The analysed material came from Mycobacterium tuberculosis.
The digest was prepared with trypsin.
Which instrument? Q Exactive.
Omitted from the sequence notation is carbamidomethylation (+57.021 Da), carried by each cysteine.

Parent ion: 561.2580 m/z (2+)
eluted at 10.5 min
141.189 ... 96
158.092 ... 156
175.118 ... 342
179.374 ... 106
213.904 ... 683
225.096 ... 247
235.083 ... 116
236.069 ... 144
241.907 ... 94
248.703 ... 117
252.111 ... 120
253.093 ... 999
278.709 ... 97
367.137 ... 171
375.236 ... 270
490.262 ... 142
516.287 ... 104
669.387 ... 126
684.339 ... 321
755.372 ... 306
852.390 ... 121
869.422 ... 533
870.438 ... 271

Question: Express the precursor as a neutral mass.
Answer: First m/z − 1.00728, then × 2: 1120.501 Da.

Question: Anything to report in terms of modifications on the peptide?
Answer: None.

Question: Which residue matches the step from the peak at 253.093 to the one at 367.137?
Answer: The two peaks differ by 114.044; this matches asparagine (N), residue mass 114.043.

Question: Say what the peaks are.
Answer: y1 (175.118), y3 (375.236), y4 (490.262), y6 (684.339), y7 (755.372), y8 (869.422), b2 (253.093), b3 (367.137), y1-NH3 (158.092), y8-NH3 (852.390), b2-H2O (235.083), a2 (225.096), HN internal (252.111)

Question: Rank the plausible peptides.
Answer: DHNAGHDVTR (secure, 99%)

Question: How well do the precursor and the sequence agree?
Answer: Error +0.4 ppm vs. calculated m/z 561.2578.

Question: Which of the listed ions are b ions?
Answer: b2 and b3.